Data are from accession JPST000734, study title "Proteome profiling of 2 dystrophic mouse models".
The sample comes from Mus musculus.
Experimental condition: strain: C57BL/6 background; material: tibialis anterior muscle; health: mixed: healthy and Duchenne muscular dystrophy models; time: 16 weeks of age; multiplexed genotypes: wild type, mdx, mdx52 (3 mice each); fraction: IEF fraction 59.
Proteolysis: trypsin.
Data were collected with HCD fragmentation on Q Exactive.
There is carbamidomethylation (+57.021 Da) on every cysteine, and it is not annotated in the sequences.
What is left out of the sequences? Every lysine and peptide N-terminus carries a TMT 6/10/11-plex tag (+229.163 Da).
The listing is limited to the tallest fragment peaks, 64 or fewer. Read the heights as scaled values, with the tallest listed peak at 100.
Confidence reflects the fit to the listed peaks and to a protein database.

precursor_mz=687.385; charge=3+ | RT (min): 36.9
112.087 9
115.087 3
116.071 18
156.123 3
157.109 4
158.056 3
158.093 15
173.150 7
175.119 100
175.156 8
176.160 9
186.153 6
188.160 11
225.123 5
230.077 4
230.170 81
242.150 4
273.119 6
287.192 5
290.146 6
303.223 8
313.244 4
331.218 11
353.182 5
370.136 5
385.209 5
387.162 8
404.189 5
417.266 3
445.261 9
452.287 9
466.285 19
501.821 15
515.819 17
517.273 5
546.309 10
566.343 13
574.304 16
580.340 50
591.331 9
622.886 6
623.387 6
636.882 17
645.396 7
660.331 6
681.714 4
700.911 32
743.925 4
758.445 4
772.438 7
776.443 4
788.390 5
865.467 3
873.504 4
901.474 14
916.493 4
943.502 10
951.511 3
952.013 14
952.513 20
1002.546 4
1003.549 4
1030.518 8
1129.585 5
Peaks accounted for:
y1	175.119
y2	290.146
y3	404.189
y4	517.273
y5	660.331
y6	788.390
y7	901.474
y8	1030.518
y9	1129.585
y10++	743.925
y12++	865.467
b1	331.218
b2	445.261
b3	574.304
b4++	466.285
b5++	515.819
b6++	580.340
b7++	636.882
b8++	700.911
b9++	772.438
y1-H2O	157.109
y1-NH3	158.093
y2-NH3	273.119
y3-NH3	387.162
a1	303.223
a2	417.266
a3	546.309
precursor-NH3+++	681.714
internal ND	230.077
internal LQ	242.150
internal LQE[+14.0157]	385.209
immonium R-NH3	112.087
cleaved tag	230.170
Possible identities:
1) TNEKVELQE[+14.0157]LNDR (fairly high)
Modifications: methylation on E9 | Theoretical neutral mass: 2059.1315 Da | Intensity explained: 69% | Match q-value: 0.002 | Stretches of unproven order: none